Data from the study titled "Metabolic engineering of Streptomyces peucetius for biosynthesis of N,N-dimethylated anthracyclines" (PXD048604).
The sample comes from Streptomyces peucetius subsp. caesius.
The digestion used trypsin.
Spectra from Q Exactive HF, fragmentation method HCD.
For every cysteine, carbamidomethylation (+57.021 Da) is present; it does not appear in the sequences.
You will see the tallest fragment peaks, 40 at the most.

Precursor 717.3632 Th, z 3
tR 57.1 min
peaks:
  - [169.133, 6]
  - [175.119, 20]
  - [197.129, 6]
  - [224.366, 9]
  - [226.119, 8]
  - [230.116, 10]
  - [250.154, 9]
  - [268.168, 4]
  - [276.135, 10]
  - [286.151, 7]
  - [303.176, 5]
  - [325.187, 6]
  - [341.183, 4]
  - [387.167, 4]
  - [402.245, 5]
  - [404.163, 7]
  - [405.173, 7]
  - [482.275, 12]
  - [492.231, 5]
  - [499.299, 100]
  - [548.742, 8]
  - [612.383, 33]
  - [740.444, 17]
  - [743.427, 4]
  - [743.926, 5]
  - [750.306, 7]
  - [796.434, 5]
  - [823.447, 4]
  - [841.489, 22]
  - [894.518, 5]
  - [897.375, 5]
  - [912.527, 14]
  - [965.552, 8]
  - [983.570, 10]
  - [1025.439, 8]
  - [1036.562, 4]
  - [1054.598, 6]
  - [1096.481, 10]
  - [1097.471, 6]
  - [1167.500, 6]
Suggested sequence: VGMGFEEFQAAAATQIPVQR [secure, 99%]
Chemical formula: C95H148N26O29S | Matched intensity: 82% | Bond coverage: 14 of 19 | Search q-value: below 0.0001 | Precursor neutral mass: 2149.068 Da | Residues whose order the peaks leave open: V1-F5
Ions assigned: [(169.133, "internal PV-CO"), (175.119, "y(1)"), (197.129, "internal PV"), (230.116, "internal TQ"), (250.154, "y(4)++"), (276.135, "internal FQ"), (286.151, "y(2)-NH3"), (303.176, "y(2)"), (325.187, "internal PVQ"), (402.245, "y(3)"), (482.275, "y(4)-NH3"), (492.231, "b(5)"), (499.299, "y(4)"), (612.383, "y(5)"), (740.444, "y(6)"), (750.306, "b(7)"), (841.489, "y(7)"), (894.518, "y(8)-H2O"), (897.375, "b(8)"), (912.527, "y(8)"), (965.552, "y(9)-H2O"), (983.570, "y(9)"), (1025.439, "b(9)"), (1054.598, "y(10)"), (1096.481, "b(10)"), (1167.500, "b(11)")]